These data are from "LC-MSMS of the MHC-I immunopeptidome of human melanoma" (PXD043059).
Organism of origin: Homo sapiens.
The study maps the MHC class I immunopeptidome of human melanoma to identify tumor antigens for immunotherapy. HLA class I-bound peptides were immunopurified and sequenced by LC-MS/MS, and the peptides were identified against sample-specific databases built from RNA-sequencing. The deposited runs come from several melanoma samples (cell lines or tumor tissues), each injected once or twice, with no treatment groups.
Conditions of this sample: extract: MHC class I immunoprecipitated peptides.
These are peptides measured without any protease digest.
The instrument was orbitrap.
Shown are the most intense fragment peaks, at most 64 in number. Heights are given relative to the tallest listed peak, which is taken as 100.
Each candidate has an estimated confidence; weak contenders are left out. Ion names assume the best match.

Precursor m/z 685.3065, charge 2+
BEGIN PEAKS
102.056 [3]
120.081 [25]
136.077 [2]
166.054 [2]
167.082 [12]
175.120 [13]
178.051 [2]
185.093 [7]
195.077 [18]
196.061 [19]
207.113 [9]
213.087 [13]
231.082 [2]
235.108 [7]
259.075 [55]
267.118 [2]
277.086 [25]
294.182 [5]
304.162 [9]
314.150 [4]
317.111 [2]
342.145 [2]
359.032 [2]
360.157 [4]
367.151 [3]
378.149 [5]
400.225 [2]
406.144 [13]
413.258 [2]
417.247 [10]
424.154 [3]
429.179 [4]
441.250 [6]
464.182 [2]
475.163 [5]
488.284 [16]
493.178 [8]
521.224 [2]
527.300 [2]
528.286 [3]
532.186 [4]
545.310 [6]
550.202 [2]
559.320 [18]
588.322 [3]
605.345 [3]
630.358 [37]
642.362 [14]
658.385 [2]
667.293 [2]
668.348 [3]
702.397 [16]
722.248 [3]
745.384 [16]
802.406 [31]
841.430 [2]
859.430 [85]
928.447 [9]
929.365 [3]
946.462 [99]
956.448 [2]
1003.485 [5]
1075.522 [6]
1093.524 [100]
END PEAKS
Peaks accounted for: 175.120 (y1 +R), 304.162 (y2 +E), 417.247 (y3 +L), 488.284 (y4 +A), 559.320 (y5 +A), 630.358 (y6 +A), 745.384 (y7 +D), 802.406 (y8 +G), 859.430 (y9 +G), 946.462 (y10 +S), 1093.524 (y11 +F), 277.086 (b2 +EM[+15.9949]), 424.154 (b3 +F), 928.447 (y10-H2O), 1075.522 (y11-H2O), 213.087 (b2-CH4SO), 259.075 (b2-H2O), 360.157 (b3-CH4SO), 406.144 (b3-H2O), 493.178 (b4-H2O), 550.202 (b5-H2O), 722.248 (b7-H2O), 102.056 (a1), 207.113 (internal-FS-CO), 235.108 (internal-FS), 317.111 (internal-SGGD), 120.081 (Imm-F)
Leading candidate: EM[+15.9949]FSGGDAAALER
P(correct): 99%
PTMs: oxidation on M2
Chemical formula: C56H88N16O22S
Precursor mass error: +0.3 ppm
Protein: Laminin subunit beta-2 (LAMB2, P55268)
Location: 728-740
Protein's organism: Homo sapiens
Precursor neutral mass: 1368.598 Da
Order not shown by the fragments: E1-M2